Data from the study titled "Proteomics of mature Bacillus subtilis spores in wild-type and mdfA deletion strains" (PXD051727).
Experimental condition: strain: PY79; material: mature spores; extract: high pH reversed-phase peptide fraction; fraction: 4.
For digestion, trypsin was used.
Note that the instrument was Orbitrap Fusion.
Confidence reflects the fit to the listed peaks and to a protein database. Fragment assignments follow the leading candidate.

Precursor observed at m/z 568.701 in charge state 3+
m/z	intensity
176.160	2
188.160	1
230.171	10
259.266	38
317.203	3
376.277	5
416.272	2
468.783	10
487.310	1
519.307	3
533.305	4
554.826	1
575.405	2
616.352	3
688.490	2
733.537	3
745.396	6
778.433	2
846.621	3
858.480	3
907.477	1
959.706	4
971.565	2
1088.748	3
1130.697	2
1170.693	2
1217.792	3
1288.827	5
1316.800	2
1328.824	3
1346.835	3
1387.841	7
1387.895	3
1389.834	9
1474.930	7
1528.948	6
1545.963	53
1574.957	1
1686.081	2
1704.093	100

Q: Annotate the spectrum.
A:
230.171,whole tag
317.203,b1
376.277,y1
416.272,b2
487.310,b3
616.352,b4
733.537,y2
745.396,b5
846.621,y3
858.480,b6
959.706,y4
971.565,b7
1088.748,y5
1217.792,y6
1288.827,y7
1328.824,b8
1387.895,y8
1704.093,prec

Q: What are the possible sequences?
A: [TMT6plex]-SVAEEIIK[TMT6plex]K[TMT6plex]
Posterior probability: 0.99